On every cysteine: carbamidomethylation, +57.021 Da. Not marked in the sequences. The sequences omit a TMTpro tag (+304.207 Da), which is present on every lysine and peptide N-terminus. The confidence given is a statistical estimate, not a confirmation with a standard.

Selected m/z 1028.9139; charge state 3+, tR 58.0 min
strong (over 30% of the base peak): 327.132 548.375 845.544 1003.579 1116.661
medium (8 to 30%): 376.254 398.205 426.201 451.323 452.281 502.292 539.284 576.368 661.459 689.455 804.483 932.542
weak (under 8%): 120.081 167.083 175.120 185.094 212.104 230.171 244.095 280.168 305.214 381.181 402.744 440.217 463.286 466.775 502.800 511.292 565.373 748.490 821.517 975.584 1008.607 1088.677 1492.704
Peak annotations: 120.08 is F immonium, 167.08 is int(PS-18), 185.09 is int(PS), 212.10 is int(PN), 244.10 is int(DQ), 305.21 is tag ion, 327.13 is int(PND), 376.25 is b(1), 426.20 is int(PNDV), 440.22 is int(LPND), 451.32 is y(1), 463.29 is b(2), 539.28 is int(PNDVL), 548.38 is y(2), 576.37 is b(3), 661.46 is y(3), 689.46 is b(4), 748.49 is y(4), 804.48 is b(5), 845.54 is y(5), 932.54 is b(6), 975.58 is a(7), 1003.58 is b(7), 1008.61 is y(6), 1116.66 is b(8)
Candidate: ASLLDQALPNDVLFSSTYPSLPK (99%)
Monoisotopic mass: 3083.7040 Da
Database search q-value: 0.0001
From protein: Signal-induced proliferation-associated 1-like protein 1 (Sipa1l1, Q8C0T5)
Stretches of unproven order: P9-T17

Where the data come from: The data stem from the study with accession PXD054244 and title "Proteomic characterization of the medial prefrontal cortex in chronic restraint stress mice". Taxon: Mus musculus. Conditions of this sample: material: medial prefrontal cortex. Proteins were cut into peptides with trypsin. Instrument for these spectra: Orbitrap Fusion Lumos.